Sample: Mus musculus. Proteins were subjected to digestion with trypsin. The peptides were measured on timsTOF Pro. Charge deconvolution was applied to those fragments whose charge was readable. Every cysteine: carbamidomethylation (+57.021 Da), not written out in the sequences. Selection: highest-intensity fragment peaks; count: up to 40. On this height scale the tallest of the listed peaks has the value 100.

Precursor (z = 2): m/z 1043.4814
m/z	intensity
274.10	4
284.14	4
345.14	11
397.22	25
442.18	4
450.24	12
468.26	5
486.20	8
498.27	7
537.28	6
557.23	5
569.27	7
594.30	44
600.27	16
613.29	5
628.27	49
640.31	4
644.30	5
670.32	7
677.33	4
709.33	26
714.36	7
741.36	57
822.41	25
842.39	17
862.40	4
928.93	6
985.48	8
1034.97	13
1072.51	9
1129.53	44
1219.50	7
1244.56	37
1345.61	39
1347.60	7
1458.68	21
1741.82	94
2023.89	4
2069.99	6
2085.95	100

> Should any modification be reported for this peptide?
No modification to report.

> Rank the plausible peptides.
ATGDPWLTDGSYLDGSGFAR (0.99)

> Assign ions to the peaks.
y4	450.24
y5	537.28
y6	594.30
y7	709.33
y8	822.41
y9	985.48
y10	1072.51
y11	1129.53
y12	1244.56
y13	1345.61
y14	1458.68
y16	1741.82
y17++	928.93
b4	345.14
b6	628.27
b7	741.36
b8	842.39
y16-H2O++	862.40
a6	600.27
precursor-NH3++	1034.97
precursor	2085.95
int PWLTDG	670.32

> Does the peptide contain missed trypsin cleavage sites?
No, none.

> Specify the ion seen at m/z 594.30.
Peak m/z 594.30 -> y6: the last 6 residues (GSGFAR), charge 1+.

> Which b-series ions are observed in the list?
b4, b6, b7 and b8.

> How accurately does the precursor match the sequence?
Against the calculated m/z of 1043.4793, the error is +2.1 ppm.